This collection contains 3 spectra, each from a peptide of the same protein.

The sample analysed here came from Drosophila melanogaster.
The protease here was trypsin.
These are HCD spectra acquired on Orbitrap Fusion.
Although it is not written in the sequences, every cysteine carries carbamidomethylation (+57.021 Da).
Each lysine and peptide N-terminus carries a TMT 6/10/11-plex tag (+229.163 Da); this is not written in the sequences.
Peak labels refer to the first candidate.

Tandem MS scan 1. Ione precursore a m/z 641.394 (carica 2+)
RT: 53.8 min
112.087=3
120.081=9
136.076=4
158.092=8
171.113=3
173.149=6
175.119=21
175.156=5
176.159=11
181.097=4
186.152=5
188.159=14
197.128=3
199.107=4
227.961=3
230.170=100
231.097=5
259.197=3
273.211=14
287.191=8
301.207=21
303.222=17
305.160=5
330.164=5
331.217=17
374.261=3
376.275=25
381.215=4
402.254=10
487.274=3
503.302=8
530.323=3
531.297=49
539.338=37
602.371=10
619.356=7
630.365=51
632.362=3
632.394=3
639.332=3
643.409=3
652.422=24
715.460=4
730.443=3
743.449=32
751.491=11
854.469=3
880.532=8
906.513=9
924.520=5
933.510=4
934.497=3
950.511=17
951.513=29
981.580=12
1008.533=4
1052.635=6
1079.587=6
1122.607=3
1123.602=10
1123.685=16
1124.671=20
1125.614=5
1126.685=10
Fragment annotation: imm Y (136.076), cleaved tag (230.170), internal TE (231.097), a1 (273.211), b1 (301.207), internal TEV (330.164), a2 (374.261), y1 (376.275), b2 (402.254), a3 (503.302), b3 (531.297), y2 (539.338), a4 (602.371), b4 (630.365), parent-H2O++ (632.394), y3 (652.422), b5 (743.449), y4 (751.491), y5 (880.532), b6 (906.513), y6 (981.580)
Hits:
1. ATEVIYK	0.99

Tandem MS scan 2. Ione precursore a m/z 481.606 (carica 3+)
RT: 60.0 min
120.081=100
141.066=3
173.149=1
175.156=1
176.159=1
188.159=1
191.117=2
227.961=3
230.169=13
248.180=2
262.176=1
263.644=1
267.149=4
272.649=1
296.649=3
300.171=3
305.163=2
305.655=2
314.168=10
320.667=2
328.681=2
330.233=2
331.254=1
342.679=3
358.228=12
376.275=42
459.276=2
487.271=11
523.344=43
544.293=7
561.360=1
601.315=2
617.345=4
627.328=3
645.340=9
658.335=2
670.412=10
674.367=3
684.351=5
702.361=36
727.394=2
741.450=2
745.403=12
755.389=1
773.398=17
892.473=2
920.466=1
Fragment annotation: imm F (120.081), cleaved tag (230.169), y2++ (262.176), a1 (330.233), b1 (358.228), y1 (376.275), a2 (459.276), b2 (487.271), y2 (523.344), b3 (544.293), a4 (617.345), b4-H2O (627.328), b4 (645.340), y3 (670.412), a5 (674.367), b5-H2O (684.351), b5 (702.361), y4 (741.450), a6 (745.403), b6-H2O (755.389), b6 (773.398), a7 (892.473), b7 (920.466)
Hits:
1. QEGTGAFFK	0.99

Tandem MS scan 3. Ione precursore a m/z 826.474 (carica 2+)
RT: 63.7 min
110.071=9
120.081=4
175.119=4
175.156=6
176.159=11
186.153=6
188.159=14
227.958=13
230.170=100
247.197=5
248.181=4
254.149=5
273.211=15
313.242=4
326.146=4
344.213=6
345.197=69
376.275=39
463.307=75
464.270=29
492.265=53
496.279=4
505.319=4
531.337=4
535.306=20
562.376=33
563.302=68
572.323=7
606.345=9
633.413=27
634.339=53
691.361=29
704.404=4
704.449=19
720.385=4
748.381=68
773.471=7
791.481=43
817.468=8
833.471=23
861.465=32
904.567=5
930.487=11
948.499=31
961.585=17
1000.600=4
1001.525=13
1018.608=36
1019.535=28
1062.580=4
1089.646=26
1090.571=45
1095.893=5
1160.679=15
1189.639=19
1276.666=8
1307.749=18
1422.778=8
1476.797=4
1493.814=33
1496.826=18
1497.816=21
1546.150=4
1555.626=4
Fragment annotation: imm F (120.081), cleaved tag (230.170), b1 (345.197), y1 (376.275), y2 (463.307), a2 (464.270), b2 (492.265), a3 (535.306), y3 (562.376), b3 (563.302), a4 (606.345), y4 (633.413), b4 (634.339), b5 (691.361), y5 (704.449), a6 (720.385), b6 (748.381), y6-H2O (773.471), y6 (791.481), parent-H2O++ (817.468), a7 (833.471), b7 (861.465), y7 (904.567), b8-H2O (930.487), b8 (948.499), y8 (961.585), y9-H2O (1000.600), b9-H2O (1001.525), y9 (1018.608), b9 (1019.535), a10 (1062.580), y10 (1089.646), b10 (1090.571), y11 (1160.679), b11 (1189.639), b12 (1276.666), y12 (1307.749)
Hits:
1. DFAAGGISAAVSK	0.99

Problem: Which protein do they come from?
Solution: ADP,ATP carrier protein (sesB, Q26365).

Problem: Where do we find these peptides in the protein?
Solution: DFAAGGISAAVSK (26-38), ATEVIYK (260-266), QEGTGAFFK (278-286).

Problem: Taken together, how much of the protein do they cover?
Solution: Together they cover 29 out of 312 residues (9%).